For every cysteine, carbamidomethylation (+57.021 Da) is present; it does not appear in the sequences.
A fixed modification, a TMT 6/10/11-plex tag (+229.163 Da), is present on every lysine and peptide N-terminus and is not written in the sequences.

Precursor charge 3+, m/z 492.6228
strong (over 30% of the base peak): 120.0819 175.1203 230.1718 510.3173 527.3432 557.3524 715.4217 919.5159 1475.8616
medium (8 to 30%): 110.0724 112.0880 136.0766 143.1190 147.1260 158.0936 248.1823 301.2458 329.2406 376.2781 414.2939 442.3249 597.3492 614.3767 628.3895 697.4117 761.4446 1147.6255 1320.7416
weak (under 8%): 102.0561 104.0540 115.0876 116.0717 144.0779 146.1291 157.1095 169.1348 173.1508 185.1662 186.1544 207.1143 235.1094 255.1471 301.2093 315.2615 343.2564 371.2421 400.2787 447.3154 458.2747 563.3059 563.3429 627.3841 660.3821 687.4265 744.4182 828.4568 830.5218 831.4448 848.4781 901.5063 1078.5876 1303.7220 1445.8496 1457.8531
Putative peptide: VLDASFSPVRR
ID confidence: confident, 99%
Modifications: only the fixed ones
Theoretical neutral mass: 1474.8459 Da
Share of listed intensity explained: 72%
Bonds covered: 8 of 10
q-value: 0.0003
Protein match: DNA-directed RNA polymerase subunit alpha (rpoA, Q0K645)
Location: 168-178
Taxon: Cupriavidus necator
Observed mass: 1474.847 Da
Specificity: one end was not made by the enzyme
Residues the ladder does not order: P8-R10
Assigned peaks: 175.12 (y1) | 527.34 (y4) | 614.38 (y5) | 761.44 (y6) | 848.48 (y7) | 919.52 (y8) | 1147.63 (y10) | 329.24 (b1) | 442.32 (b2) | 557.35 (b3) | 628.39 (b4) | 715.42 (b5) | 157.11 (y1-H2O) | 158.09 (y1-NH3) | 510.32 (y4-NH3) | 597.35 (y5-NH3) | 744.42 (y6-NH3) | 831.44 (y7-NH3) | 901.51 (y8-H2O) | 697.41 (b5-H2O) | 301.25 (a1) | 687.43 (a5) | 1475.86 (parent) | 207.11 (SF-CO internal) | 235.11 (SF internal) | 112.09 (Imm-R-NH3) | 120.08 (Imm-F) | 230.17 (whole tag)

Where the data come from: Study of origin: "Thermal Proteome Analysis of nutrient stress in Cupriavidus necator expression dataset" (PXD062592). Biological source: Cupriavidus necator H16. The sample: strain: H16; material: cells. Digestion: trypsin. MS used: Q Exactive. Fragments with a clear isotope pattern were recalculated as singly charged ions.